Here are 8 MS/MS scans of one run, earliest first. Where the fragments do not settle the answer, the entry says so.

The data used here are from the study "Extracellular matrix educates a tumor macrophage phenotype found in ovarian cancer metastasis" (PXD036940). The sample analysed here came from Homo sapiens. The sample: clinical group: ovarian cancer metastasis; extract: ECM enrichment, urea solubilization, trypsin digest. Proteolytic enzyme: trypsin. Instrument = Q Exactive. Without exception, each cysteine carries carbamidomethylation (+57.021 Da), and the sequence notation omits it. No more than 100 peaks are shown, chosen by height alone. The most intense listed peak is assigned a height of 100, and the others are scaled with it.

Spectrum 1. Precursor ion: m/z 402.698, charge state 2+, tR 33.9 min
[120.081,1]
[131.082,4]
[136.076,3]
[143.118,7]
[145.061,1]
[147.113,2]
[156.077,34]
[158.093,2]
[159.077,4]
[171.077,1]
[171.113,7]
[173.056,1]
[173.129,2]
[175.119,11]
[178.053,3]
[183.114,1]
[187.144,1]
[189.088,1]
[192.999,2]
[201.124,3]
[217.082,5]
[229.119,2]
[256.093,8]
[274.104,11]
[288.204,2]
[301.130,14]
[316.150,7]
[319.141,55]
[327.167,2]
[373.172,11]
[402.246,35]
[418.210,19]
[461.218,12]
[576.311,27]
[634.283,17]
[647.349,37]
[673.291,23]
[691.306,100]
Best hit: IGSEVYH
Confidence: confident
Intensity explained: 69%; From protein: Enolase 1 (ENO1, P00924)
Matched peaks: 136.076: imm Y; 143.118: a(2); 145.061: internal GS; 156.077: y(1); 171.113: b(2); 189.088: internal SE-CO; 201.124: internal EV-CO; 217.082: internal SE; 229.119: internal EV; 256.093: internal GSE-H2O; 274.104: internal GSE; 301.130: y(2)-H2O; 316.150: internal SEV; 319.141: y(2); 373.172: internal GSEV; 418.210: y(3); 634.283: y(5); 673.291: y(6)-H2O; 691.306: y(6)

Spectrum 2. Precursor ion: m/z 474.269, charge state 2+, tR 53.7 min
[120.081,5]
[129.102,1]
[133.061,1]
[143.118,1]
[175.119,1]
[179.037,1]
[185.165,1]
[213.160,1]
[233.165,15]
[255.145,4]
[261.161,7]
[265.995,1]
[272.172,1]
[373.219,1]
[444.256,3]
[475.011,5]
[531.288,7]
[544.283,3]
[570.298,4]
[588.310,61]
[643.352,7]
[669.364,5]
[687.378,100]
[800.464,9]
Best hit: FLVGSATPR
Confidence: confident
Intensity explained: 93%; From protein: Amine oxidase [copper-containing] 3 (AOC3, Q16853)
Matched peaks: 120.081: imm F; 175.119: y(1); 185.165: internal LV-CO; 213.160: internal LV; 233.165: a(2); 255.145: y(2)-NH3; 261.161: b(2); 272.172: y(2); 373.219: y(3); 444.256: y(4); 531.288: y(5); 570.298: y(6)-H2O; 588.310: y(6); 669.364: y(7)-H2O; 687.378: y(7); 800.464: y(8)

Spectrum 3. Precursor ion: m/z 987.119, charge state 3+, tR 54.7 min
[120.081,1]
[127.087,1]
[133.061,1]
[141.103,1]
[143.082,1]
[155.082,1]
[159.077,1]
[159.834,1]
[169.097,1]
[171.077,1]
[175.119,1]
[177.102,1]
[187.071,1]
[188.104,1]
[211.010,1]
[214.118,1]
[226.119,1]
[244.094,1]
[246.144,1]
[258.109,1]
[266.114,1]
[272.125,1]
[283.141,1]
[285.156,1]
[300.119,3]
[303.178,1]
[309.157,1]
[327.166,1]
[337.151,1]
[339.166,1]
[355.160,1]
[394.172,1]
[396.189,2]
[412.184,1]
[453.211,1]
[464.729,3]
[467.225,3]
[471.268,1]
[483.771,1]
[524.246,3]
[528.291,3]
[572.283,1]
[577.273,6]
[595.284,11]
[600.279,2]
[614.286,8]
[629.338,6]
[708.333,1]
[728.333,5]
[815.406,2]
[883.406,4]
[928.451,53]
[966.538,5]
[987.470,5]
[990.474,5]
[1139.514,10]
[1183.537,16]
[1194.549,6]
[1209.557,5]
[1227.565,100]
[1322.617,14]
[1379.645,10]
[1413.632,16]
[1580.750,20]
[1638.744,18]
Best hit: GPP[Oxidation]GAAGAP[Oxidation]GPQGFQGPAGEP[Oxidation]GEP[Oxidation]GQTGPAGAR
Confidence: unlikely
Matched peaks: 120.081: imm F; 127.087: a(2); 155.082: b(2); 175.119: y(1); 226.119: internal GPA; 258.109: internal AGE; 283.141: internal GPQ; 300.119: internal GEP[Oxidation]; 303.178: y(3); 327.166: internal TGPA; 339.166: internal PP[Oxidation]GA; 355.160: internal PAGE; 396.189: b(5); 453.211: internal P[Oxidation]GPQG; 467.225: b(6); 471.268: y(5); 524.246: b(7); 528.291: y(6); 577.273: b(8)-H2O; 595.284: b(8); 600.279: internal P[Oxidation]GPQGF; 629.338: y(7); 708.333: b(9); 883.406: y(19)^2; 990.474: b(12); 1194.549: b(14); 1209.557: y(13)-NH3; 1322.617: b(15); 1379.645: b(16); 1580.750: y(17)

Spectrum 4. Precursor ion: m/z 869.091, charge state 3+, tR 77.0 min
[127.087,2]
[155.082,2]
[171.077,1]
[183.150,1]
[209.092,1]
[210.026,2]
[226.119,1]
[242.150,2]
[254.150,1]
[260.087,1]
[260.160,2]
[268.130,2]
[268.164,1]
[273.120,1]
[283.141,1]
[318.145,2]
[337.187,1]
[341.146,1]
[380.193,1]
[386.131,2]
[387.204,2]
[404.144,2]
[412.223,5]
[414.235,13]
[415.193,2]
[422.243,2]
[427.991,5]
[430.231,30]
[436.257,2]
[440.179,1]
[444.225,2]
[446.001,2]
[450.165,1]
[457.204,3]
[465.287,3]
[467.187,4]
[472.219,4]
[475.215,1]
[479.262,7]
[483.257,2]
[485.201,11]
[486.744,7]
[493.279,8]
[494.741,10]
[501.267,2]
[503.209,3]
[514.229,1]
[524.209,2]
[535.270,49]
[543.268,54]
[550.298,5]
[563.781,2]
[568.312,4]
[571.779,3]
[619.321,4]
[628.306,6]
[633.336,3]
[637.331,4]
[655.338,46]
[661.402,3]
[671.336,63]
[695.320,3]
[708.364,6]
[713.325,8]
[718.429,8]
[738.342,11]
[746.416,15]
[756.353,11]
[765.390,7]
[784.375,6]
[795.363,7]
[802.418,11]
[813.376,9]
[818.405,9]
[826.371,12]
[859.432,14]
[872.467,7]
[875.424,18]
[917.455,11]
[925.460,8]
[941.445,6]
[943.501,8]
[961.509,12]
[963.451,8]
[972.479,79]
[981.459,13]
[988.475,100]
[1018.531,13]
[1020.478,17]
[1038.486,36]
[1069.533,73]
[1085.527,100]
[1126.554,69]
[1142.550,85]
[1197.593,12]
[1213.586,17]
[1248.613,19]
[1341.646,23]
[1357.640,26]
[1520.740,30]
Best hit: GSDGSVGPVGPAGPIGSAGPP[Oxidation]GFP[Oxidation]GAP[Oxidation]GP[Oxidation]K
Confidence: possible
Runners-up: GSDGSVGPVGPAGPIGSAGP[Oxidation]P[Oxidation]GFPGAP[Oxidation]GP[Oxidation]K [unlikely]
Matched peaks for the leading candidate: 127.087: internal GP-CO; 155.082: internal GP; 171.077: internal P[Oxidation]G; 226.119: internal GPA; 242.150: y(2)-H2O; 254.150: internal VGP; 260.087: b(3); 260.160: y(2); 268.130: internal GPP[Oxidation]; 268.164: internal GPI; 273.120: internal GSAG; 283.141: internal GPAG; 318.145: internal P[Oxidation]GF; 386.131: b(5)-H2O; 404.144: b(5); 412.223: y(4)-H2O; 422.243: internal PVGPA; 430.231: y(4); 436.257: internal PAGPI; 475.215: a(6); 479.262: internal PVGPAG; 483.257: internal PIGSAG; 485.201: b(6)-H2O; 493.279: internal PAGPIG; 494.741: y(10)^2; 501.267: y(5); 503.209: b(6); 543.268: y(11)^2; 571.779: y(12)^2; 671.336: y(7); 738.342: b(9)-H2O; 756.353: b(9); 795.363: b(10)-H2O; 813.376: b(10); 818.405: y(8); 875.424: y(9); 925.460: y(21)^2; 963.451: b(12)-H2O; 981.459: b(12); 988.475: y(10); 1020.478: b(13)-H2O; 1038.486: b(13); 1085.527: y(11); 1142.550: y(12); 1213.586: y(13); 1248.613: b(15); 1357.640: y(15); 1520.740: b(19)

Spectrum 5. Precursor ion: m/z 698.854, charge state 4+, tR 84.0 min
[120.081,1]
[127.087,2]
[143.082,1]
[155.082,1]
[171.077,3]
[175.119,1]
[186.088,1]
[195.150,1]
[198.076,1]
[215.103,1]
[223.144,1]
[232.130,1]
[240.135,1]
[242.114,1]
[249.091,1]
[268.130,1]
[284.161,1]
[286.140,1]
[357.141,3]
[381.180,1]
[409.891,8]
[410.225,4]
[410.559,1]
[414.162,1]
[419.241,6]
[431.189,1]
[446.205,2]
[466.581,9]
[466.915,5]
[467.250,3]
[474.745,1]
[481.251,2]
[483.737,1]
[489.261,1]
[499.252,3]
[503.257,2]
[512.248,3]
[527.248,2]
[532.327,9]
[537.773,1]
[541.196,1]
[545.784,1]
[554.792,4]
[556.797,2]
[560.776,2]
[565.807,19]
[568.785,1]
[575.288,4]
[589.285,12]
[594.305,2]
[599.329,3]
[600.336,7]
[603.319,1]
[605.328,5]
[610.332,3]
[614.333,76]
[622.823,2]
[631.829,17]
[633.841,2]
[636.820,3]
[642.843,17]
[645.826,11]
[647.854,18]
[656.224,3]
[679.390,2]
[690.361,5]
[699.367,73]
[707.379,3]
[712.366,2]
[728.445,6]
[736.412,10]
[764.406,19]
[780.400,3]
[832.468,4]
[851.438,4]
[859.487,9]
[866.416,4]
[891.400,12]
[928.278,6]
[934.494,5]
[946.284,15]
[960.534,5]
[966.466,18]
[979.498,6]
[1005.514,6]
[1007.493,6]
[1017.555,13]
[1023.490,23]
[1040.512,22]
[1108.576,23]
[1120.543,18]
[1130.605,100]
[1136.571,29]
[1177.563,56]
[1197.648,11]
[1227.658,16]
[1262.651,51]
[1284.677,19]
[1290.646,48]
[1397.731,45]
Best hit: not identified

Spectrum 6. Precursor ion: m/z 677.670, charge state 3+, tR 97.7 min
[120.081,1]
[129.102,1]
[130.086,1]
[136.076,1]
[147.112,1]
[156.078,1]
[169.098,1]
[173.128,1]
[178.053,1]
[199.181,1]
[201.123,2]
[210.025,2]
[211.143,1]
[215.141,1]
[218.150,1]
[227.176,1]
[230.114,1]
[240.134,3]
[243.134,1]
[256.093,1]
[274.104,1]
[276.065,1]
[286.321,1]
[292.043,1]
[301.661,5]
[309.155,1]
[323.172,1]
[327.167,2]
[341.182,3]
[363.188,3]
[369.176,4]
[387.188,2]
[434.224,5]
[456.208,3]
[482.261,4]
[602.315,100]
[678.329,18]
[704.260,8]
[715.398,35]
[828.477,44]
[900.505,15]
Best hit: EGSILEADCDILIPAASEK
Confidence: probable
Intensity explained: 81%; From protein: Glutamate dehydrogenase 1, mitochondrial (GLUD1, P00367)
Matched peaks: 129.102: y(1)-H2O; 130.086: y(1)-NH3; 147.112: y(1); 169.098: internal PA; 173.128: internal SI-CO; 199.181: internal IL-CO; 201.123: internal SI; 211.143: internal IP; 215.141: internal LE-CO; 227.176: internal IL; 230.114: internal AAS; 240.134: internal PAA; 243.134: internal LE; 256.093: b(3)-H2O; 274.104: b(3); 276.065: internal DC; 301.661: y(6)^2; 327.167: internal PAAS; 363.188: y(3); 369.176: b(4)-H2O; 387.188: b(4); 434.224: y(4); 456.208: internal PAASE; 482.261: b(5)-H2O; 602.315: y(6); 715.398: y(7); 828.477: y(8)

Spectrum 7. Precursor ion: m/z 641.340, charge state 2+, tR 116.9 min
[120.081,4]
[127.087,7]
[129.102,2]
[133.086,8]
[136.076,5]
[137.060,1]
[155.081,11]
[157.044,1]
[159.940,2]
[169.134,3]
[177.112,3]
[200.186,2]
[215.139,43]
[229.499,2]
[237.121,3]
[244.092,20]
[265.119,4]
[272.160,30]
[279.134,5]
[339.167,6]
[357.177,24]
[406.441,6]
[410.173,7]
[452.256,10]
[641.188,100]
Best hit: ENLIYTYIGPV
Confidence: likely
Matched peaks: 127.087: internal GP-CO; 136.076: imm Y; 155.081: internal GP; 215.139: y(2); 237.121: internal YT-CO; 244.092: b(2); 265.119: internal YT; 272.160: y(3); 339.167: b(3)-H2O; 357.177: b(3); 452.256: b(4)-H2O

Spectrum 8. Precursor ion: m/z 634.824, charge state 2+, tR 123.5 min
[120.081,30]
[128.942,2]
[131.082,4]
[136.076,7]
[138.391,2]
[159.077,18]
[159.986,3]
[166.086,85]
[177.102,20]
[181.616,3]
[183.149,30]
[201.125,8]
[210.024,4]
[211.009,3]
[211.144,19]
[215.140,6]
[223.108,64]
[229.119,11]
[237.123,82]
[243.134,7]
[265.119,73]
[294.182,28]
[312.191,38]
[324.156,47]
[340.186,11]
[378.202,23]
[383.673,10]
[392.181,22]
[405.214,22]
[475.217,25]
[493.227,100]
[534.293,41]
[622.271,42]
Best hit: TYLDIEPITGF
Confidence: confident
Intensity explained: 87%; From protein: Platelet glycoprotein 4 (CD36, P16671)
Matched peaks: 120.081: imm F; 131.082: internal TG-CO; 136.076: imm Y; 159.077: internal TG; 166.086: y(1); 183.149: internal PI-CO; 201.125: internal LD-CO; 211.144: internal PI; 215.140: internal IT; 223.108: y(2); 229.119: internal LD; 237.123: a(2); 243.134: internal IE; 265.119: b(2); 294.182: internal PIT-H2O; 312.191: internal PIT; 324.156: y(3); 340.186: internal IEP; 378.202: b(3); 392.181: internal YLD; 475.217: b(4)-H2O; 493.227: b(4); 534.293: y(5)